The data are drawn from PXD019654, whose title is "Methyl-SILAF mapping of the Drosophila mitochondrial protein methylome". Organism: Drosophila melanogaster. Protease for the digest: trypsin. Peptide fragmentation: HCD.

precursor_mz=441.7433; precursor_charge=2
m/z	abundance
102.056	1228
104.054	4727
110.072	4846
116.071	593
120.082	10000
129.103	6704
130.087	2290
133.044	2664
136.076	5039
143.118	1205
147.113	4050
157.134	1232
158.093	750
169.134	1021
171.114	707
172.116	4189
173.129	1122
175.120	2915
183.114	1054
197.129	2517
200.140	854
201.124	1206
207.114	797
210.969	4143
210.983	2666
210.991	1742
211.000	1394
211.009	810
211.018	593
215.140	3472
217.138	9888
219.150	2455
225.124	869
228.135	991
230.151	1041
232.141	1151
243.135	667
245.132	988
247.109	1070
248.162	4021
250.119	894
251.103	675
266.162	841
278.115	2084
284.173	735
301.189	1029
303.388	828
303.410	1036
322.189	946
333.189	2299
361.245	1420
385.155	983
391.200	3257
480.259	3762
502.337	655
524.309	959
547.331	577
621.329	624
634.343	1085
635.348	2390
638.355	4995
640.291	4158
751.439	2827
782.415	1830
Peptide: MINYITK - 0.99
Modified residues: none | Protein's organism: Drosophila melanogaster | Precursor neutral mass: 881.472 Da | Stretches of unproven order: none
Fragment ions: 147.11 y1; 248.16 y2; 361.25 y3; 524.31 y4; 638.36 y5; 751.44 y6; 245.13 b2; 129.10 y1-H2O; 130.09 y1-NH3; 230.15 y2-H2O; 621.33 y5-NH3; 217.14 a2; 391.20 internal INY; 104.05 imm M; 136.08 imm Y